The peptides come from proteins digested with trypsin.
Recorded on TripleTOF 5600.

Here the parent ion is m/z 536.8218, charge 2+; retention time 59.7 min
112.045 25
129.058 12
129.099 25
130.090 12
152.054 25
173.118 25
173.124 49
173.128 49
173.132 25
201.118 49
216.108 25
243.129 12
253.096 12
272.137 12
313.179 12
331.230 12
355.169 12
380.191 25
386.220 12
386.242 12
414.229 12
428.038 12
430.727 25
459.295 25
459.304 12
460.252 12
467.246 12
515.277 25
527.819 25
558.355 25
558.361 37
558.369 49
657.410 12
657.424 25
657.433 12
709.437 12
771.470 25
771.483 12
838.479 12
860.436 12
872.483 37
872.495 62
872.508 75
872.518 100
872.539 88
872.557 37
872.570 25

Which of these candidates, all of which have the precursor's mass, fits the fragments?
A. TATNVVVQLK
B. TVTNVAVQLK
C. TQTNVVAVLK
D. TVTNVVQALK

D, that is, TVTNVVQALK. Tally of matched b and y ions: 0 for A, 6 for B, 0 for C and 8 for D.

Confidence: 99%
Ions assigned: {"173.128": "a_2", "331.230": "y_3", "386.242": "y_7^2+", "459.295": "y_4", "515.277": "b_5", "527.819": "p-H2O^2+", "558.361": "y_5", "657.433": "y_6", "771.470": "y_7", "872.518": "y_8"}